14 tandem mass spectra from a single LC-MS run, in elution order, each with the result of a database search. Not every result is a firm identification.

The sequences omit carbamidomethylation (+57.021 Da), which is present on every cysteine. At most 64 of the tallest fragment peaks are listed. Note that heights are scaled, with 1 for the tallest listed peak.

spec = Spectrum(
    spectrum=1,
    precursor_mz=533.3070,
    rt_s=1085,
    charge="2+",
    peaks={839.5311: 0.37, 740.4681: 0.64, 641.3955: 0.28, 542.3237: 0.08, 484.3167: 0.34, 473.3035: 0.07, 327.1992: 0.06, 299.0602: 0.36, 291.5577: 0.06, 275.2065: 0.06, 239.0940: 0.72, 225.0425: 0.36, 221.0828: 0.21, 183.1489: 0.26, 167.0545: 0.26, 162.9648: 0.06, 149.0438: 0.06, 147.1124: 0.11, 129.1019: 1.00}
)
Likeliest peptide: none found
Neutral mass: 1064.599 Da

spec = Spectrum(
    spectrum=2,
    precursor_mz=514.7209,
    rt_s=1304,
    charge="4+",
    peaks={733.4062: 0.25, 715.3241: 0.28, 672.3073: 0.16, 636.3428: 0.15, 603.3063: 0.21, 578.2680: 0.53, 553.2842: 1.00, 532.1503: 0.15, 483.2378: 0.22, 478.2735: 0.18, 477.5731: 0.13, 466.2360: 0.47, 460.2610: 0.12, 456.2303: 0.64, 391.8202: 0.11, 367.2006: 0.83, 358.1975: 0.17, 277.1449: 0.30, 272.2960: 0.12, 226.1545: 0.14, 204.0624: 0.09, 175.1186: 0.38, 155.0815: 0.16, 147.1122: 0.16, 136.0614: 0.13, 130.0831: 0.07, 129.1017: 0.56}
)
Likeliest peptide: no confident match
Neutral mass: 2054.854 Da

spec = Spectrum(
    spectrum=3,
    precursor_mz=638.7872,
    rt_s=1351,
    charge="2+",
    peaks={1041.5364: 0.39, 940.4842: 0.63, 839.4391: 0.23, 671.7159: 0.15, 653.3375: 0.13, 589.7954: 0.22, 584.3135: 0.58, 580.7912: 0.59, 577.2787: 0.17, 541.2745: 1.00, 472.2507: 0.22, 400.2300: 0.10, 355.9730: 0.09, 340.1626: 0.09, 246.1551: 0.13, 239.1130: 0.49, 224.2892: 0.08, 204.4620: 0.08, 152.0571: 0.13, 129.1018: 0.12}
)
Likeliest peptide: HTTSVS[Phospho]PSPAGR
ID confidence: highly likely, 95%
Protein: Dedicator of cytokinesis protein 4 (DOCK4, Q8N1I0)
Residues: 1803-1814
Neutral mass: 1275.560 Da
Fragment annotation: 239.1130 b2, 340.1626 b3, 400.2300 y4, 584.3135 y6, 589.7954 parent-H3PO4²⁺, 653.3375 y7-H3PO4, 839.4391 y9-H3PO4, 940.4842 y10-H3PO4, 1041.5364 y11-H3PO4

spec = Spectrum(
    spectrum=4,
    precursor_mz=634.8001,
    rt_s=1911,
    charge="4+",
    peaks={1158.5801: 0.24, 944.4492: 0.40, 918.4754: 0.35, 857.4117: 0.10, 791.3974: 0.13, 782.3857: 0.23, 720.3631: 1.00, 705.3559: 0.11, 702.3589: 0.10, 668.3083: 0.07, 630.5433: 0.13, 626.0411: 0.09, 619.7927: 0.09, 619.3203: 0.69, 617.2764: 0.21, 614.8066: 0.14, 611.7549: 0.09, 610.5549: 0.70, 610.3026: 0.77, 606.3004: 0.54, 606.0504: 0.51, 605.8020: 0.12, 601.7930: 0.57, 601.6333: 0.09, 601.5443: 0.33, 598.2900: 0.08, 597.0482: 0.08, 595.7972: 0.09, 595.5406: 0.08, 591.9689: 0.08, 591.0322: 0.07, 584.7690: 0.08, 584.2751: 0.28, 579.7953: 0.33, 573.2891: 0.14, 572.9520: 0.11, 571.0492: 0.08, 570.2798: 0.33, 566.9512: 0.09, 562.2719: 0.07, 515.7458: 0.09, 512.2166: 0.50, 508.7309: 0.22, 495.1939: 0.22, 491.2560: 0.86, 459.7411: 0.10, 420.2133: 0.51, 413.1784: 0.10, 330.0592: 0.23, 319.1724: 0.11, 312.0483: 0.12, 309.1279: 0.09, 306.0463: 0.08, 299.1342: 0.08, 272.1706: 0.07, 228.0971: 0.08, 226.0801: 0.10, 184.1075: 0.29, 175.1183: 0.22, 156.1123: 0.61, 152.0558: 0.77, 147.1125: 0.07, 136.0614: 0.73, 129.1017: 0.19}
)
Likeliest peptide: unassigned
Neutral mass: 2535.171 Da

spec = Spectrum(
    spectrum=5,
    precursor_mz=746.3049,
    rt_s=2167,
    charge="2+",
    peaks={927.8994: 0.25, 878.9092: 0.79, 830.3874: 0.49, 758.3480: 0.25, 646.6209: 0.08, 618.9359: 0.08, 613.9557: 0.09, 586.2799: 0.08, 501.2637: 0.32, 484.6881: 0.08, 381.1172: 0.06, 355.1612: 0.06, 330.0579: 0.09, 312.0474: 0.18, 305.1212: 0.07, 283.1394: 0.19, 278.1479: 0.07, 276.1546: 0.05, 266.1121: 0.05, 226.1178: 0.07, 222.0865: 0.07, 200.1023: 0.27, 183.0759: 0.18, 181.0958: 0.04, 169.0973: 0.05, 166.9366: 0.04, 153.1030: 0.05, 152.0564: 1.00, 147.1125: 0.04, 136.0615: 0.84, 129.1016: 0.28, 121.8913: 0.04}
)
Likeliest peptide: KSTS[Phospho]PSNSDTEMK
ID confidence: less likely, 15%
Competing matches: KSTSPSNS[Phospho]DTEMK (less likely, 10%); KSTSPS[Phospho]NSDTEMK (less likely, 10%); KS[Phospho]TSPSNSDTEMK (less likely, 5%)
Neutral mass: 1490.595 Da
Fragment annotation, assuming the first: 129.1016 y1-H2O, 147.1125 y1, 278.1479 y2

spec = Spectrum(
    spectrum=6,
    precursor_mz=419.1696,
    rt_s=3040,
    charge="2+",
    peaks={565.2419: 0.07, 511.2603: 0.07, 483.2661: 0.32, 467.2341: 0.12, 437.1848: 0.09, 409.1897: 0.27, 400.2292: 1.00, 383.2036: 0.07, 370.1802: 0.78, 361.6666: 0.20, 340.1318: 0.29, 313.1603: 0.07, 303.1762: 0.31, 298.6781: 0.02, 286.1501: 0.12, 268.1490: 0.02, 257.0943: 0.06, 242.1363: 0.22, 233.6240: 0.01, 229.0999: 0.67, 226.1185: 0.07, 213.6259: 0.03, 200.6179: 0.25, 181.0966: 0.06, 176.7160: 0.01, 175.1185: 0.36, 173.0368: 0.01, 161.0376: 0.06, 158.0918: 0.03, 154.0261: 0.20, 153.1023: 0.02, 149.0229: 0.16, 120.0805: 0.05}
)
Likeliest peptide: no reliable match
Neutral mass: 836.325 Da

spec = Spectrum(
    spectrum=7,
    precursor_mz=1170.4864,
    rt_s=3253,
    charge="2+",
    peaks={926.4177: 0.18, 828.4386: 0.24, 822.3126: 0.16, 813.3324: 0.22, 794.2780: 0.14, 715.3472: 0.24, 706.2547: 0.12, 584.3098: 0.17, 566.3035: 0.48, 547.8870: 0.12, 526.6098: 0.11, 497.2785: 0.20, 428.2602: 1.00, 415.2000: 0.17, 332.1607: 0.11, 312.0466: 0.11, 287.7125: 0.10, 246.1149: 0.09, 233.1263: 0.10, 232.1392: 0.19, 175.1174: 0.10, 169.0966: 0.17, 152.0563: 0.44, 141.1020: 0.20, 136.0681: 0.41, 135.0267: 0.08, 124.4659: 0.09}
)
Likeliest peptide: APYTCGGDSDQYVLMSS[Phospho]PVGR
ID confidence: almost certain, 98%
Protein: Insulin receptor substrate 2 (IRS2, Q9Y4H2)
Residues: 812-832
Neutral mass: 2338.958 Da
Fragment annotation: 141.1020 a2, 169.0966 b2, 175.1174 y1, 232.1392 y2, 332.1607 b3, 415.2000 b4-H2O, 428.2602 y4, 497.2785 y5-H3PO4, 584.3098 y6-H3PO4, 715.3472 y7-H3PO4, 813.3324 y7, 822.3126 b8, 828.4386 y8-H3PO4, 926.4177 y8

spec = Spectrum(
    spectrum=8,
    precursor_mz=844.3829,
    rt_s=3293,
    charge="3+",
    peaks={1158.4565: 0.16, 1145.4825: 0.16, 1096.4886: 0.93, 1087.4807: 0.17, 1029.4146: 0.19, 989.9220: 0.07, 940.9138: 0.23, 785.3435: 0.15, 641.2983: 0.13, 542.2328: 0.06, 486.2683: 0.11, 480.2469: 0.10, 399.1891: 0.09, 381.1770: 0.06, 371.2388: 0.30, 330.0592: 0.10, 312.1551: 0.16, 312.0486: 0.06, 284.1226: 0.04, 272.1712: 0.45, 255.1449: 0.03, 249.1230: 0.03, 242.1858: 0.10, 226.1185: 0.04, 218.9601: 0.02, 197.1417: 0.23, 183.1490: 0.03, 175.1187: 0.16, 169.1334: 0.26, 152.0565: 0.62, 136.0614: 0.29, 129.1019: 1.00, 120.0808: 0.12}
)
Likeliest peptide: KLPVDSVFNKFEDEDS[Phospho]DDVPR
ID confidence: highly likely, 90%
Protein: RNA-binding protein 25 (RBM25, P49756)
Residues: 688-708
Neutral mass: 2530.127 Da
Fragment annotation: 120.0808 F immonium, 175.1187 y1, 242.1858 b2, 255.1449 y2-NH3, 272.1712 y2, 312.1551 int. PVD, 371.2388 y3, 399.1891 int. PVDS, 486.2683 y4, 785.3435 y7-H3PO4, 940.9138 y16-H3PO4²⁺, 1029.4146 y9-H3PO4, 1096.4886 y19-H3PO4²⁺, 1145.4825 y19²⁺, 1158.4565 y10-H3PO4

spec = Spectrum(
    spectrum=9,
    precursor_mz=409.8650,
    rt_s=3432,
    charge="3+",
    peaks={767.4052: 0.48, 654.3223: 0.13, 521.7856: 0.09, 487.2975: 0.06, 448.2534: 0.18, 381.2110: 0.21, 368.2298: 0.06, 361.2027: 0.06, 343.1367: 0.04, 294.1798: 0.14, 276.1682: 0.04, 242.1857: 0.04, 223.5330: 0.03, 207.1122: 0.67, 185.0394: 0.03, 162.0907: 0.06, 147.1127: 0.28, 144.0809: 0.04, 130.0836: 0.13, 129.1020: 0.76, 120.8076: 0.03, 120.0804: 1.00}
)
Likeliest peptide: no confident match
Neutral mass: 1226.573 Da

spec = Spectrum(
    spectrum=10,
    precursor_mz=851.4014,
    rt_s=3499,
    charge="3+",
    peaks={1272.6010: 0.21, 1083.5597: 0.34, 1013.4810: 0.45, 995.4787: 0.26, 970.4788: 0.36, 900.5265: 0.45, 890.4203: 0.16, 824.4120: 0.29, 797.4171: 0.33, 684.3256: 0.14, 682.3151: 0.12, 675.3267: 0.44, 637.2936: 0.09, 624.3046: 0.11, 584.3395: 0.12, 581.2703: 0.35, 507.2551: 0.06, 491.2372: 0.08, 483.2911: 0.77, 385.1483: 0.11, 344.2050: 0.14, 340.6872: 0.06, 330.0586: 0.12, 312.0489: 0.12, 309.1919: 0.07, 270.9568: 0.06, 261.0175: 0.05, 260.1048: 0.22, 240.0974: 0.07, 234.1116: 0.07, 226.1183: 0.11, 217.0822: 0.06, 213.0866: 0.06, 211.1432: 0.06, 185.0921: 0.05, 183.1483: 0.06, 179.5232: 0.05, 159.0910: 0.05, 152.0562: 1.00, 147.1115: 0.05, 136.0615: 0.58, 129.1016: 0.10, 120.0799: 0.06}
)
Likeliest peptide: SSVSHSVLSEMQVIEQETPVS[Phospho]AK
ID confidence: highly likely, 90%
Protein: ADP-ribosylation factor GTPase-activating protein 2 (ARFGAP2, Q8N6H7)
Residues: 314-336
Neutral mass: 2551.182 Da
Fragment annotation: 129.1016 y1-H2O, 147.1115 y1, 217.0822 int. SE, 260.1048 int. MQ, 385.1483 y3, 483.2911 y5-H3PO4, 507.2551 b10²⁺, 581.2703 y5, 584.3395 y6-H3PO4, 682.3151 y6, 684.3256 b7, 797.4171 b8, 970.4788 y9-H3PO4, 995.4787 b10-H2O, 1013.4810 b10, 1083.5597 y10-H3PO4, 1272.6010 b12

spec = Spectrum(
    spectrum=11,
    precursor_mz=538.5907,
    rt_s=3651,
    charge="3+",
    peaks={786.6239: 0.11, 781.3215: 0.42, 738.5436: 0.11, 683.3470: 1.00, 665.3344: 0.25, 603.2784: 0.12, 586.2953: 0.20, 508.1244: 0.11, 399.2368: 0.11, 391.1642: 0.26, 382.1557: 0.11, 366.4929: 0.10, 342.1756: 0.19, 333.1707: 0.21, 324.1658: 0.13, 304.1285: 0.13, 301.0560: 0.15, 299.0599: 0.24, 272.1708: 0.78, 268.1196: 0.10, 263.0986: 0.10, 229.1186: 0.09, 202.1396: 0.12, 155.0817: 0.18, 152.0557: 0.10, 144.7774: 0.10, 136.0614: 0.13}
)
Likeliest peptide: IDFSSIAVPGTSS[Phospho]PR
ID confidence: more likely than not, 80%
Competing matches: IDFSSIAVPGTS[Phospho]SPR (less likely, 5%)
Protein: Protein DDI1 homolog 2 (DDI2, Q5TDH0)
Residues: 94-108
Neutral mass: 1612.750 Da
Fragment annotation, assuming the first: 155.0817 int. PG, 229.1186 b2, 272.1708 y2, 342.1756 y7-H3PO4²⁺, 382.1557 y7-H2O²⁺, 391.1642 y7²⁺, 586.2953 y6-H3PO4, 683.3470 y7-H3PO4, 781.3215 y7

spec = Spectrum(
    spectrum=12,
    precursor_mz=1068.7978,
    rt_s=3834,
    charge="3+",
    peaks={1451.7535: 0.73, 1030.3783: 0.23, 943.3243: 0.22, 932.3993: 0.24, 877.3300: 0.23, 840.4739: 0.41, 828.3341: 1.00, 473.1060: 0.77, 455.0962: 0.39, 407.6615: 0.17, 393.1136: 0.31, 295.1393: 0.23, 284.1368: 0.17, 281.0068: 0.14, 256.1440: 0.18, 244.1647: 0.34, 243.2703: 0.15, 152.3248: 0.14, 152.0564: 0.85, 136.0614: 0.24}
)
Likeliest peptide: KPSLVSDLPWEGAAPQS[Phospho]PSFSGSEDSGS[Phospho]PK
ID confidence: less likely, 35%
Competing matches: KPSLVSDLPWEGAAPQS[Phospho]PSFSGSEDS[Phospho]GSPK (less likely, 10%); KPSLVSDLPWEGAAPQSPS[Phospho]FSGSEDSGS[Phospho]PK (less likely, 5%)
Neutral mass: 3203.372 Da
Fragment annotation, assuming the first: 244.1647 y2, 256.1440 int. PW-CO, 284.1368 int. PW, 393.1136 int. PQS[Phospho], 828.3341 y16-H3PO4²⁺, 840.4739 b8, 877.3300 y16²⁺, 932.3993 y10-H3PO4, 943.3243 y9, 1030.3783 y10, 1451.7535 b14

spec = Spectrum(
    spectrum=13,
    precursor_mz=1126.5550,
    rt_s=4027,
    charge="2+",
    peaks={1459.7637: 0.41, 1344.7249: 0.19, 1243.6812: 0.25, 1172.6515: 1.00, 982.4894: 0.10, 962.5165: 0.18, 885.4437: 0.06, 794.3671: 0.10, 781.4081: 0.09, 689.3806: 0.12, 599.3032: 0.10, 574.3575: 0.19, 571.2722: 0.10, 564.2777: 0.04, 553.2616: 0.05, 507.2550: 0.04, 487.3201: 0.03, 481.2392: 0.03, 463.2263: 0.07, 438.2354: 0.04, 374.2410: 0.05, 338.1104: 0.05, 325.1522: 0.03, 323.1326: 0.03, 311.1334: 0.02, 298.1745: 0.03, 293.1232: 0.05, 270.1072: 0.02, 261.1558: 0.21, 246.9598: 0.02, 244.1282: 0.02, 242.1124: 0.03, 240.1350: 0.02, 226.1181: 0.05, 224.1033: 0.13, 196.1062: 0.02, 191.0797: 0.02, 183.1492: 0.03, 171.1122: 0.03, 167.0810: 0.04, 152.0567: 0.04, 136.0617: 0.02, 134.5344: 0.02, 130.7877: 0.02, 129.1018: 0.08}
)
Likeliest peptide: VAS[Phospho]PGSTIDTAPLSSVDSLINK
ID confidence: highly likely, 95%
Protein: Cingulin (CGN, Q9P2M7)
Residues: 163-184
Neutral mass: 2251.095 Da
Fragment annotation: 129.1018 y1-H2O, 171.1122 b2, 224.1033 int. PGS-H2O, 240.1350 b3-H3PO4, 242.1124 int. PGS, 244.1282 y2-NH3, 261.1558 y2, 298.1745 int. PLS, 338.1104 b3, 374.2410 y3, 481.2392 b6-H3PO4, 487.3201 y4, 571.2722 int. PGSTID, 574.3575 y5, 599.3032 int. PLSSVD, 689.3806 y6, 962.5165 y9, 982.4894 b11-H3PO4, 1172.6515 y11, 1243.6812 y12, 1344.7249 y13, 1459.7637 y14

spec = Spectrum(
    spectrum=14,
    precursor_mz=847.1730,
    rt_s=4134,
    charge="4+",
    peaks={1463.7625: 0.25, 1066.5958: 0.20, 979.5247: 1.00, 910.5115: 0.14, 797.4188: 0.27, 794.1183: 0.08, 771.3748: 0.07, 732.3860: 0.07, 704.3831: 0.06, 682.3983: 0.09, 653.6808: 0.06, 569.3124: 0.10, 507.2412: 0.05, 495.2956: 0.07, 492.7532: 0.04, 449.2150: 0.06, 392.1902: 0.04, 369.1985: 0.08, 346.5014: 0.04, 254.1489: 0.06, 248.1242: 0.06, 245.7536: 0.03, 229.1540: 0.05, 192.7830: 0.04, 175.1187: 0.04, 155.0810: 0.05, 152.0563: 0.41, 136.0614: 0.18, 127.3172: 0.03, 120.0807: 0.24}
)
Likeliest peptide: AGS[Phospho]PPGPPGAGGQLGFPGVLQGPQDGVIDLTVGHR
ID confidence: highly likely, 90%
Protein: Sine oculis-binding protein homolog (SOBP, A7XYQ1)
Residues: 627-661
Neutral mass: 3384.663 Da
Fragment annotation: 120.0807 F immonium, 155.0810 int. PG, 175.1187 y1, 254.1489 int. PGV, 369.1985 y3, 392.1902 b5-H3PO4, 449.2150 b6-H3PO4, 495.2956 int. PGVLQ, 569.3124 y5, 682.3983 y6, 732.3860 y14²⁺, 771.3748 b10-H3PO4, 797.4188 y7, 910.5115 y8, 979.5247 y19²⁺, 1066.5958 y10, 1463.7625 y14

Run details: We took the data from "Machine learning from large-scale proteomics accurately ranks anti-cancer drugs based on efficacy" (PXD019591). The sample was obtained from Homo sapiens. Sample details: material: cancer cell line. Proteins were subjected to digestion with trypsin. For these measurements the instrument was Q Exactive Plus.